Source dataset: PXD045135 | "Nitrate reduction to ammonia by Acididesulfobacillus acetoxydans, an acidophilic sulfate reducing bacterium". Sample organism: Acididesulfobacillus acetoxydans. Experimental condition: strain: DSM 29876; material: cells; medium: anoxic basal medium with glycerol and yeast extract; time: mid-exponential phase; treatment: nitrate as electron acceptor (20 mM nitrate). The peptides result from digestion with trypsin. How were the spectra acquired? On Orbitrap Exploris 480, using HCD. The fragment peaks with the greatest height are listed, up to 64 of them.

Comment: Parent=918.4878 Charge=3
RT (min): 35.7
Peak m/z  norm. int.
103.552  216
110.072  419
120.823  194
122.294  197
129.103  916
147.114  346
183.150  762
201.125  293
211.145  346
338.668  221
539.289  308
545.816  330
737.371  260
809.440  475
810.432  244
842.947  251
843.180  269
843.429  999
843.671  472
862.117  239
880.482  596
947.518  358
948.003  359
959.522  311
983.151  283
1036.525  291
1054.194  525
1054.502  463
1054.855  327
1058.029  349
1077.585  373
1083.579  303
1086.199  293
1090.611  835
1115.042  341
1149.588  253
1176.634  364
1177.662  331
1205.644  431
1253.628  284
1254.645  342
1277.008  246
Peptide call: TQQVIAHELGVADSVDPLAGSYLLEK (90%)
Modified residues: none
Elemental formula: C122H197N31O41
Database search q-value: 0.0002
Protein match: Methylmalonyl-CoA mutase (DEACI_2477, A0A8S0W3L3)
Location: 383-408
Taxon: Acididesulfobacillus acetoxydans
Neutral mass: 2752.442 Da
Order taken from the database: T1-G10, A12-V15, P17-L18, G20-E25
Peak identities:
y1-H2O+ 129.10
y10+ 1090.61
y8+ 880.48
y7+ 809.44
y11+ 1205.64
Imm-H 110.07
b10+ 1077.59
b11+ 1176.63
y1+ 147.11
y10++ 545.82
b10++ 539.29
y21-H2O++ 1083.58
b21-NH3++ 1036.53